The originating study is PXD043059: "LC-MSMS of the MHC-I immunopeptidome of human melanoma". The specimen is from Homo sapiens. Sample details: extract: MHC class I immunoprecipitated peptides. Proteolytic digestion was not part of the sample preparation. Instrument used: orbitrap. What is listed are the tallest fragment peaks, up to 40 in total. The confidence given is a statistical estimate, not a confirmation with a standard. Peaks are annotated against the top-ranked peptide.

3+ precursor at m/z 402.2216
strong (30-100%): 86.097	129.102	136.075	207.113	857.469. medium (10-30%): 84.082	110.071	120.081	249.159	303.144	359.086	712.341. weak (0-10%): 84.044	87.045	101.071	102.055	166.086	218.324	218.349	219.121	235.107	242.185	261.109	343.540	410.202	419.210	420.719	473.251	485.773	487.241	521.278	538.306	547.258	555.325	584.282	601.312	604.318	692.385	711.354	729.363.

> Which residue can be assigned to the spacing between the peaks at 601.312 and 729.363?
The residue matching the gap of 128.051 is glutamine (Q), residue mass 128.059.

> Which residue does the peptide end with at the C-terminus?
Phenylalanine, written F.

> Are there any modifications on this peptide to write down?
No, there is none to report.

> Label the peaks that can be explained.
| m/z | ion |
|---|---|
| 84.044 | Imm-Q-NH3 |
| 84.082 | Imm-K-NH3 |
| 86.097 | Imm-L/I |
| 101.071 | Imm-Q |
| 110.071 | Imm-H |
| 120.081 | Imm-F |
| 136.075 | Imm-Y |
| 166.086 | y1 |
| 207.113 | a2 |
| 235.107 | b2 |
| 242.185 | internal-IK |
| 303.144 | y2 |
| 420.719 | y7-NH3 2+ |
| 473.251 | y4 |
| 485.773 | y8 2+ |
| 584.282 | y5-NH3 |
| 601.312 | y5 |
| 712.341 | y6-NH3 |
| 729.363 | y6 |
| 857.469 | y7 |

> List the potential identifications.
AYIKQQGIHF (0.99)